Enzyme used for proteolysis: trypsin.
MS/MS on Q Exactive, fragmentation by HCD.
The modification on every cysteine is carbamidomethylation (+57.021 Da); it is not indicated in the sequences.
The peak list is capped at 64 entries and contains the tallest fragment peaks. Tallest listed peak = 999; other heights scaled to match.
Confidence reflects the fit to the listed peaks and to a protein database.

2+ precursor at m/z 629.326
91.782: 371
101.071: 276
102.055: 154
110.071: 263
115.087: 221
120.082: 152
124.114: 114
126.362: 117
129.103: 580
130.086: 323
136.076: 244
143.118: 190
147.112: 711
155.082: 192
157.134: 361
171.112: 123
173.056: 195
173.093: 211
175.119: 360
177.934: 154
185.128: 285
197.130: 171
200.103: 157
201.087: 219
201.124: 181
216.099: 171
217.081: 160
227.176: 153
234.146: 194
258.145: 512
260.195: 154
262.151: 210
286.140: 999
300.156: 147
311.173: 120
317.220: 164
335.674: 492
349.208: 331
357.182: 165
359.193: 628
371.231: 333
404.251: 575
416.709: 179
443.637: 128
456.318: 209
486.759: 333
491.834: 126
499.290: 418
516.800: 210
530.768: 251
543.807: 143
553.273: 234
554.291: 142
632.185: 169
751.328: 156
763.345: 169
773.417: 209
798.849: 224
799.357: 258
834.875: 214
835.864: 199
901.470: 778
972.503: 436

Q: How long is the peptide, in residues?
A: Its length is 13 residues.

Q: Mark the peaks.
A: 147.112 (y1 +K), 349.208 (y3 +TT), 773.417 (y7), 901.470 (y9 +GA), 972.503 (y10 +A), 486.759 (y10²⁺), 173.056 (b2 +DG), 286.140 (b3 +L), 357.182 (b4 +A), 129.103 (y1-H2O), 130.086 (y1-NH3), 258.145 (a3), 200.103 (internal AGA), 216.099 (internal GAS), 110.071 (Imm-H)

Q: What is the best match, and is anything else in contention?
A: {"DGLAGASSHITTK": "99%"}

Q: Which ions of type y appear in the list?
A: y1, y3, y7, y9 and y10.

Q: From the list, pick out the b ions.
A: b2, b3 and b4.

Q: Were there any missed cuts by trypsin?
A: No.